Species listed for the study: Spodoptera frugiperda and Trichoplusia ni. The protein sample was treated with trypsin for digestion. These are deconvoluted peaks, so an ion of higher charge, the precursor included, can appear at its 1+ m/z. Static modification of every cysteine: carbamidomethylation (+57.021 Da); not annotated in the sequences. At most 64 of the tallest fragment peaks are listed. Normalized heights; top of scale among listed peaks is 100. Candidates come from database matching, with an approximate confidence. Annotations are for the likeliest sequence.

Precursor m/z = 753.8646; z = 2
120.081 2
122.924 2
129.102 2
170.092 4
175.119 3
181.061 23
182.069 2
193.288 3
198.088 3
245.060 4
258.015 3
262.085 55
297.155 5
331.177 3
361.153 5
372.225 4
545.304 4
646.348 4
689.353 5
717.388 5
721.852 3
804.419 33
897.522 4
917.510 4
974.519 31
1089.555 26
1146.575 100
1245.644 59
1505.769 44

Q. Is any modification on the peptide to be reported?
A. Yes. Modification entry: oxidation on M2 and deamidation on N5.

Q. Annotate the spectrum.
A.
175.119 → y1
545.304 → y5
646.348 → y6
717.388 → y7
804.419 → y8
917.510 → y9
974.519 → y10
1089.555 → y11
1146.575 → y12
1245.644 → y13
262.085 → b2
361.153 → b3
198.088 → b2-CH4SO
245.060 → b2-NH3
297.155 → b3-CH4SO

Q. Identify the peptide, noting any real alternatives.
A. NM(ox)VGN(deam)GISATGEALR (secure, 99%)

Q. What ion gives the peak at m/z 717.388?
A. Peak m/z 717.388 -> y7: the last 7 residues (ATGEALR), charge 1+.

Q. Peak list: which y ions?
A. y1, y5, y6, y7, y8, y9, y10, y11, y12 and y13.

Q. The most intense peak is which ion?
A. The annotation at m/z 1146.575 is y12, which stands for the last 12 residues (GNGISATGEALR), charge 1+.

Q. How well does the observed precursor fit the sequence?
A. m/z calculated: 753.8645. Resulting error: +0.2 ppm.